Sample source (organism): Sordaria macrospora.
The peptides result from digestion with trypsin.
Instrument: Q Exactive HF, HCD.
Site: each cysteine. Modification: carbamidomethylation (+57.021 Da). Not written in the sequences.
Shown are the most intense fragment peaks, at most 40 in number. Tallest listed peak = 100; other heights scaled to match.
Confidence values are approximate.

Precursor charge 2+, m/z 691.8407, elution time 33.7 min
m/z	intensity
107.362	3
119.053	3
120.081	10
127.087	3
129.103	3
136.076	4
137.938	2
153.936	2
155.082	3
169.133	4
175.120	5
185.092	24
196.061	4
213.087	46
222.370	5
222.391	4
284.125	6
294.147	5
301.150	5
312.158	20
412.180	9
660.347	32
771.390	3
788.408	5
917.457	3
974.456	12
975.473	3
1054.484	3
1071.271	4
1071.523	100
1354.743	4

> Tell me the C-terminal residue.
The residue is arginine (R).

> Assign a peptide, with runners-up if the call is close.
DPVPGEQPWTTR 99%

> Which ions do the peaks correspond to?
127.09 = internal PG-CO, 155.08 = internal PG, 175.12 = y1, 185.09 = a2, 213.09 = b2, 284.13 = internal PGE, 294.15 = b3-H2O, 312.16 = b3, 412.18 = internal PGEQ, 660.35 = y5, 788.41 = y6, 917.46 = y7, 1071.52 = y9

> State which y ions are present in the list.
y1, y5, y6, y7 and y9.